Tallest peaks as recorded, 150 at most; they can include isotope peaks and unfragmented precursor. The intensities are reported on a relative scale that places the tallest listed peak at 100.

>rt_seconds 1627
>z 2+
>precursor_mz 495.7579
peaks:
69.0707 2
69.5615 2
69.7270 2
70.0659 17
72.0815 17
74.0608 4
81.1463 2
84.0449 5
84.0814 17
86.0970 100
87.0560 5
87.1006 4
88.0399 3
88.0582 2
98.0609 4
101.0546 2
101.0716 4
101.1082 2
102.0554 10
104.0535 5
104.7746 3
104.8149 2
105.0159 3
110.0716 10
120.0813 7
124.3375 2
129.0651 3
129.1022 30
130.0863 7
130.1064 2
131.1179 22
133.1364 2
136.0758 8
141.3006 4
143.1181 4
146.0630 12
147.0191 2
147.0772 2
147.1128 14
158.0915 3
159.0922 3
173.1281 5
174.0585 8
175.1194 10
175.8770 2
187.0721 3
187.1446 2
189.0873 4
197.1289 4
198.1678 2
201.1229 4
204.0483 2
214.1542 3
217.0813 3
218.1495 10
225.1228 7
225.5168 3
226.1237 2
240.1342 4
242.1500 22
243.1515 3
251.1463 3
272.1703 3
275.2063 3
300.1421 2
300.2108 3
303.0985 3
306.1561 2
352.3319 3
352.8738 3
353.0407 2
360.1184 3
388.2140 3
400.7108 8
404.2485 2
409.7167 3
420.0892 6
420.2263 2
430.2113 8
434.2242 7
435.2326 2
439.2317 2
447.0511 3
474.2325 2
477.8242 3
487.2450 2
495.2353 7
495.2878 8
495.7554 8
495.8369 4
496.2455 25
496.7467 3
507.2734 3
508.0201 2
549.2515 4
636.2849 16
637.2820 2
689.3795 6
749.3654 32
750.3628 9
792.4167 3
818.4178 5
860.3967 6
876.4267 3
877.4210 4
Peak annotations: {"86.0970": "imm(L/I)", "749.3654": "y7", "129.1022": "y1-18", "242.1500": "b2", "84.0814": "imm(K-17)", "636.2849": "y6", "147.1128": "y1", "102.0554": "imm(E)", "218.1495": "y2", "750.3628": "y7 iso1", "495.7554": "precursor^2", "430.2113": "y8-18^2", "130.0863": "y1-17", "434.2242": "y4", "225.1228": "b2-17", "860.3967": "y8-17", "84.0449": "imm(E-18)", "101.0716": "imm(Q)", "189.0873": "internal SE-28", "877.4210": "y8", "549.2515": "y5", "201.1229": "y2-17", "87.1006": "imm(L/I) iso1", "243.1515": "b2 iso1", "214.1542": "a2", "88.0399": "imm(D)", "217.0813": "internal SE", "101.1082": "imm(K)", "226.1237": "b2-17 iso1", "130.1064": "y1-18 iso1", "487.2450": "precursor-17^2"}
Peptide candidates:
* IQLSDSEAK (99%)
Modified residues: none; Molecular formula: C41H71N11O17; Precursor error: -1.7 ppm; Matched intensity: 51%; Bond coverage: 7 of 8; Taxon: Homo sapiens; Measured neutral mass: 989.501 Da

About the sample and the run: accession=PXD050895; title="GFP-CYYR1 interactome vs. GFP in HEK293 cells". The analysed material came from Homo sapiens. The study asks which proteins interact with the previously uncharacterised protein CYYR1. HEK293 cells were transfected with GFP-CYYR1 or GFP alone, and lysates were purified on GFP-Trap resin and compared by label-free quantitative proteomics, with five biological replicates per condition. The sample: strain: HEK293; material: cell lysate; extract: GFP-Trap affinity pull-down. Proteolysis: trypsin. Spectra were recorded on Q Exactive HF-X using HCD fragmentation.